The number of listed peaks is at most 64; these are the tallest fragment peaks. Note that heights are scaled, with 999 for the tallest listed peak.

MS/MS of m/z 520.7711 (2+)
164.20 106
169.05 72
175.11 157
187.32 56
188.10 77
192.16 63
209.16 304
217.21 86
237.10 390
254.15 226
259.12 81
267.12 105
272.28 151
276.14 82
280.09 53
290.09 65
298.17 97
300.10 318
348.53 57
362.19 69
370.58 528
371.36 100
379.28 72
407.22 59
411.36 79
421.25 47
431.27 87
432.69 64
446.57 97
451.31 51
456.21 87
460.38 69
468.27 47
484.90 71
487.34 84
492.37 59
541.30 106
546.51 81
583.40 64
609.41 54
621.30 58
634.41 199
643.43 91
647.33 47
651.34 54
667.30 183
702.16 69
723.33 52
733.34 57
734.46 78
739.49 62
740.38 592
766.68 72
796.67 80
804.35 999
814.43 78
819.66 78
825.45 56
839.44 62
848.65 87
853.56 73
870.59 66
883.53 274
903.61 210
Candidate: HVAVMEAQR (0.99)
Mods: none | Formula: C43H73N15O13S | Monoisotopic mass: 1039.5233 Da | Precursor error: +4.2 ppm | Matched intensity: 30% | Bonds covered: 5 of 8 | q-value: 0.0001 | Precursor neutral mass: 1039.528 Da | Residues the ladder does not order: H1-V2, M5-E6, A7-Q8
Ions assigned: [(175.11, "y1"), (209.16, "a2"), (237.10, "b2"), (280.09, "a3"), (290.09, "b3-H2O"), (407.22, "b4"), (634.41, "y5"), (667.30, "b6"), (733.34, "y6"), (804.35, "y7")]

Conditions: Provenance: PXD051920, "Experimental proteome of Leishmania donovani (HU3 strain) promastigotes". The origin of the sample is Leishmania donovani. Sample conditions: strain: HU3; material: promastigote cells; time: mid-logarithmic growth phase; medium: RPMI with 10% fetal bovine serum and hemin. Digestion was done with trypsin. Data were collected on LTQ Orbitrap Velos. Expect fragment mass errors of up to 0.5 m/z.